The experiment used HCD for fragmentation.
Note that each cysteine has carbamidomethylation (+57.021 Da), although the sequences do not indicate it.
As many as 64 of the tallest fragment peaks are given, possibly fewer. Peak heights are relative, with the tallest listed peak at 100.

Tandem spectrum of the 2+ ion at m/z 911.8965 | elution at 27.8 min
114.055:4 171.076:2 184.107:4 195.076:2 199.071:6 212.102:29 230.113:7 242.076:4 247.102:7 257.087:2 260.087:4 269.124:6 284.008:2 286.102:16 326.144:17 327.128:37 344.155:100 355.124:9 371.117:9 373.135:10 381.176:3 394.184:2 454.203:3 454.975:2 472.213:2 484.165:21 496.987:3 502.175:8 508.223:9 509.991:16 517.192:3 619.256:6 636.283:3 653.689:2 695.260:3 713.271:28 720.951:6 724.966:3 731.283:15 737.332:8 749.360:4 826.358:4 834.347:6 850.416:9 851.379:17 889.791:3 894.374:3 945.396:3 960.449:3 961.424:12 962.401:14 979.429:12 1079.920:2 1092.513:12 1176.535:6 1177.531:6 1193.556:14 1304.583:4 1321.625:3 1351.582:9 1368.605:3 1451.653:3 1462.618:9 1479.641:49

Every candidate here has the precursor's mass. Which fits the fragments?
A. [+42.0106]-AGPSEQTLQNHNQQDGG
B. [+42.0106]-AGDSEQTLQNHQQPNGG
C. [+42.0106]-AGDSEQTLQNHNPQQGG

The answer is B. Tally of matched b and y ions: 2 for A, 17 for B and 12 for C.

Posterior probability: 0.99
Assignments:
* 344.155 = y4
* 1479.641 = b13
* 327.128 = y4-NH3
* 212.102 = internal PN
* 713.271 = b7-H2O
* 484.165 = b5-H2O
* 326.144 = y4-H2O
* 851.379 = y8
* 286.102 = b3
* 731.283 = b7
* 962.401 = y9-NH3
* 1193.556 = y11
* 979.429 = y9
* 1092.513 = y10
* 373.135 = b4
* 355.124 = b4-H2O
* 1462.618 = b13-NH3
* 508.223 = internal QNHQ
* 1351.582 = b12
* 502.175 = b5
* 737.332 = y7
* 230.113 = internal QT
* 247.102 = y3
* 269.124 = internal PNG
* 1177.531 = y11-NH3 iso1
* 1176.535 = y11-NH3
* 834.347 = y8-NH3
* 184.107 = internal PN-CO
* 114.055 = b1
* 826.358 = b8-H2O
* 260.087 = internal GDS
* 242.076 = internal GDS-H2O
* 1304.583 = y12-NH3
* 1321.625 = y12
* 1451.653 = a13
* 472.213 = y5
* 171.076 = b2
* 394.184 = internal HQQ